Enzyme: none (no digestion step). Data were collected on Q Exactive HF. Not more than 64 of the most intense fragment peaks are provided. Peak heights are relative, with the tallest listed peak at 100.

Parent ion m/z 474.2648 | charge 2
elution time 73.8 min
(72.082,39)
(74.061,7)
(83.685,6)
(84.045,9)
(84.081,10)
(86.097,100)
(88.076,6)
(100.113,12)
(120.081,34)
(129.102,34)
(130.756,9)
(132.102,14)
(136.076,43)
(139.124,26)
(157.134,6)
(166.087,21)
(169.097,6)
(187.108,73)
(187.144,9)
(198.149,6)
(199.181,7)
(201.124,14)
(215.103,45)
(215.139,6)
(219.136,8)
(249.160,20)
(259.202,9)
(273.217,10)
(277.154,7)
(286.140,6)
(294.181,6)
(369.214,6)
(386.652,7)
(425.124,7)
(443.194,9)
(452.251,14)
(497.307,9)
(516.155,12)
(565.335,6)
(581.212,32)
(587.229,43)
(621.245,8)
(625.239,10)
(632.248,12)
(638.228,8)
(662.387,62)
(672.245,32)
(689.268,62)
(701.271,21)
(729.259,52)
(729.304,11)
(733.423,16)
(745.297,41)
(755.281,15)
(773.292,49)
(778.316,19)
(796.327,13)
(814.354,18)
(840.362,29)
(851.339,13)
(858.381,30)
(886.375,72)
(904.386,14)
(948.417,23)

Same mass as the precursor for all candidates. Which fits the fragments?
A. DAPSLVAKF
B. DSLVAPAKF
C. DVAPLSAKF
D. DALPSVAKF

Answer: C
b and y ions with a match: 2 for A, 2 for B, 8 for C and 2 for D.

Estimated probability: 0.99
Explained peaks:
166.087  y(1)
294.181  y(2)
452.251  y(4)
565.335  y(5)
662.387  y(6)
733.423  y(7)
215.103  b(2)
286.140  b(3)
277.154  y(2)-NH3
187.108  a(2)
369.214  int APLS
497.307  int PLSAK
72.082  imm V
84.081  imm K-NH3
86.097  imm L/I
120.081  imm F